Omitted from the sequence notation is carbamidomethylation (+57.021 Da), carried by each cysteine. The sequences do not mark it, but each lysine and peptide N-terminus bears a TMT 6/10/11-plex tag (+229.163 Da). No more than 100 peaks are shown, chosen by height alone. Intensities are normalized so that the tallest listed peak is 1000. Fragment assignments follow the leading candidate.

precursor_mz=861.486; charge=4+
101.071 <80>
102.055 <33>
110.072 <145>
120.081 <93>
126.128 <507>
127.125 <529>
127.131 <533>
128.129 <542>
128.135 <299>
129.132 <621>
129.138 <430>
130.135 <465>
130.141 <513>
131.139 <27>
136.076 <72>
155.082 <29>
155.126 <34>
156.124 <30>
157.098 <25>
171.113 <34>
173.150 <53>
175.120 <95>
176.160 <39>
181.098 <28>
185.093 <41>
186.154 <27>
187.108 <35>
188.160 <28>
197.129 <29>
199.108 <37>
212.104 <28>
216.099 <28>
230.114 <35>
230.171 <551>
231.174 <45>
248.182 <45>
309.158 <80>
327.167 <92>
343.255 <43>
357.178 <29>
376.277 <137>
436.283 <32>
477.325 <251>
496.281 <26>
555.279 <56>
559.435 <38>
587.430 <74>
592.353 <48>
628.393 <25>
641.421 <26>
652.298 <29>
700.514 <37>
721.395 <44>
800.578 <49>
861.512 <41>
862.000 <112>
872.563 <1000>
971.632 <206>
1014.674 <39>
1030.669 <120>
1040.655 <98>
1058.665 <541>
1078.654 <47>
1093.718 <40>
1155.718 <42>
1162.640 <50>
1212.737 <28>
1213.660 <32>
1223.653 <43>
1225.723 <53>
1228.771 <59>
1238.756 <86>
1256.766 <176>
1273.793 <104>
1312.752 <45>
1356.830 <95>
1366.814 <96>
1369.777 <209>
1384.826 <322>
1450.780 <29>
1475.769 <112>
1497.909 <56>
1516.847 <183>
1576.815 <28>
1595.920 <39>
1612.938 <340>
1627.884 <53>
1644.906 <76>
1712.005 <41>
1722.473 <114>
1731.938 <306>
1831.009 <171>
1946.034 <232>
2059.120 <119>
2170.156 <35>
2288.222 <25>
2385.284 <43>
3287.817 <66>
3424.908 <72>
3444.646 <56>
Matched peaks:
  376.277 y1
  477.325 y2
  592.353 y3
  721.395 y4
  1078.654 y5
  1225.723 y6
  1312.752 y7
  1369.777 y8
  1516.847 y9
  1644.906 y10
  1731.938 y11
  1831.009 y12
  1946.034 y13
  2059.120 y14
  2288.222 y16
  2385.284 y17
  587.430 b1
  700.514 b2
  872.563 b4
  971.632 b5
  1058.665 b6
  1155.718 b7
  1256.766 b8
  1384.826 b9
  1497.909 b10
  1612.938 b11
  1712.005 b12
  1627.884 y10-NH3
  2170.156 y15-NH3
  1040.655 b6-H2O
  1238.756 b8-H2O
  1366.814 b9-H2O
  1595.920 b11-NH3
  559.435 a1
  1030.669 a6
  1228.771 a8
  1356.830 a9
  157.098 internal-SP-CO
  171.113 internal-LG
  181.098 internal-PT-H2O
  185.093 internal-SP
  187.108 internal-VS
  199.108 internal-PT
  212.104 internal-TQ-H2O
  216.099 internal-SQ
  230.114 internal-TQ
  309.158 internal-PTQ-H2O
  327.167 internal-PTQ
  357.178 internal-QID
  555.279 internal-PTQID
  101.071 Q immonium
  102.055 E immonium
  120.081 F immonium
  230.171 whole tag
  126.128 tag reporter
  127.125 tag reporter
  127.131 tag reporter
  128.129 tag reporter
  128.135 tag reporter
  129.132 tag reporter
  129.138 tag reporter
  130.135 tag reporter
  130.141 tag reporter
  131.139 tag reporter
  231.174 whole tag M+1
Call: KLGDVSPTQIDVSQFGSFKEDTK (very strong, 99%)
Modifications: only the fixed ones
Monoisotopic mass: 3441.9167 Da
Matched intensity: 86%
Bonds covered: 21 of 22
Species: Homo sapiens

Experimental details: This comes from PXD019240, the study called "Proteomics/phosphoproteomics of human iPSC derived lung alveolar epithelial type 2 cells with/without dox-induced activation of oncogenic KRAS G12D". The sample under study is from Homo sapiens. Sample conditions: strain: iPSC line with NKX2-1 GFP and SFTPC tdTomato reporters; material: iPSC-derived alveolar epithelial type 2 cells; genotype: doxycycline-inducible KRAS G12D in AAVS1; extract: whole proteome; tmt mix: doxycycline vs vehicle. The peptides come from proteins digested with trypsin. The instrument used was Q Exactive HF-X. Fragment m/z values are singly charged equivalents where a charge could be assigned, and as recorded otherwise.